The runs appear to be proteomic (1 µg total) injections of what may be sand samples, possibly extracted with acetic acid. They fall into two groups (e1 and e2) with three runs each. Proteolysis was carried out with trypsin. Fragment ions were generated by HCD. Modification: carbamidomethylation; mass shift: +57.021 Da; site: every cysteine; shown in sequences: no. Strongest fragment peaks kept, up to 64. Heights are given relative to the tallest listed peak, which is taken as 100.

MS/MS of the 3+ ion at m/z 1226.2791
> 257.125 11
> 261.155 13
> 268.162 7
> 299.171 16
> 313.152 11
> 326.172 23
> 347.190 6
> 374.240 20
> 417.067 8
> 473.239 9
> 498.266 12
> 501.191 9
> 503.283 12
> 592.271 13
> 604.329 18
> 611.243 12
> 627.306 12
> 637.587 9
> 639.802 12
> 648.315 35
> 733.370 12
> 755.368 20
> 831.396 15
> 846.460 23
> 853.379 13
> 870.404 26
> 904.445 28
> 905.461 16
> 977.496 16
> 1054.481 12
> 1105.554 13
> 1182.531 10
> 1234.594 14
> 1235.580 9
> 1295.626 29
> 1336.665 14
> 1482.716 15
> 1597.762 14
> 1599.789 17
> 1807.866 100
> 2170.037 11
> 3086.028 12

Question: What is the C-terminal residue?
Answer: Lysine (K).

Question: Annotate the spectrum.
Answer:
261.155,y2 +NK
374.240,y3 +L
503.283,y4 +E
604.329,y5 +T
733.370,y6 +E
846.460,y7 +L
977.496,y8 +M
1105.554,y9 +Q
1234.594,y10 +E
1482.716,y12 +FT
1597.762,y13 +D
1807.866,y15 +PL
904.445,y15^2
498.266,b4
627.306,b5 +E
755.368,b6 +Q
870.404,b7 +D
1182.531,b10 +PTN
1295.626,b11 +L
853.379,b7-17
257.125,internal QQ
299.171,internal IAN
313.152,internal PTN
326.172,internal PLD
473.239,internal PLDF
501.191,internal QEQD

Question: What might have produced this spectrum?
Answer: LQQQEQDPTNLYIANLPLDFTEQMLETELNK
ID confidence: 0.99

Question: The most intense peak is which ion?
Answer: m/z: 1807.866 | Ion: y15 | Description: the last 15 residues (PLDFTEQMLETELNK), charge 1+